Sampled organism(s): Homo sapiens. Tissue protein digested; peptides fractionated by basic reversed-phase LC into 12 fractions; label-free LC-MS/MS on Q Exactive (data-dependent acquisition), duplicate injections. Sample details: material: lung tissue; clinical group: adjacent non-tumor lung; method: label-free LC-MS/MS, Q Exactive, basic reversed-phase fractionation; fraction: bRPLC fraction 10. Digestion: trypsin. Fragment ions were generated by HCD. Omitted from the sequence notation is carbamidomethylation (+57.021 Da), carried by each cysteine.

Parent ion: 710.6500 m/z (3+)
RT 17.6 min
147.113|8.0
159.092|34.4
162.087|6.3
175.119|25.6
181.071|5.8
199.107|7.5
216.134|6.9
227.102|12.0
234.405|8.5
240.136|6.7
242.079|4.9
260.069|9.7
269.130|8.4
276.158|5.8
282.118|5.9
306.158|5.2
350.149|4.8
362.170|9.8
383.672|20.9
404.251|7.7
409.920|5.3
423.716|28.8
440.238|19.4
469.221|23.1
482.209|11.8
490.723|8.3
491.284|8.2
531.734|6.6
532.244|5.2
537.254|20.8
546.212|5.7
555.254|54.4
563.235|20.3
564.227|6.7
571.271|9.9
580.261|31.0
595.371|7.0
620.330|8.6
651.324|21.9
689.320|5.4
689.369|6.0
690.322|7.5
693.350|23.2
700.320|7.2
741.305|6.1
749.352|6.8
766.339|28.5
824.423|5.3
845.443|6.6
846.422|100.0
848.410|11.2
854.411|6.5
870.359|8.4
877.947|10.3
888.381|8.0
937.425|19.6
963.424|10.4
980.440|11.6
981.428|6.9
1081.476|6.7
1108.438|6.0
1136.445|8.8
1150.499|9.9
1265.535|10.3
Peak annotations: 846.422: y7 | 159.092: imm W | 580.261: b4 | 423.716: y7^2 | 766.339: b5 | 383.672: b5^2 | 563.235: b4-17 | 227.102: PE internal | 482.209: b7-17^2 | 980.440: b7 | 1265.535: y11 | 571.271: PEESK internal | 1150.499: y10 | 620.330: y5 | 490.723: b7^2 | 491.284: y4 | 888.381: y15-18^2 | 147.113: y1 | 404.251: y3 | 199.107: PE-28 internal | 700.320: PEESKE internal | 216.134: SK internal | 282.118: b4-17^2 | 181.071: b1 | 276.158: y2 | 532.244: y9^2
Ranked matches:
1) [+43.0058]-HRQDWVDSGCPEESKEK (confidence 0.99)
Modified residues: carbamylation on the N-terminus; Elemental formula: C87H132N28O33S; Calculated mass: 2128.9232 Da; Explained intensity: 50%; Cleavages seen: 12 of 16; From protein: Plexin domain-containing protein 2 (PLXDC2, Q6UX71); Residues: 362-378; Precursor neutral mass: 2128.928 Da; Residues whose order the peaks leave open: R2-D4, G9-C10, P11-E12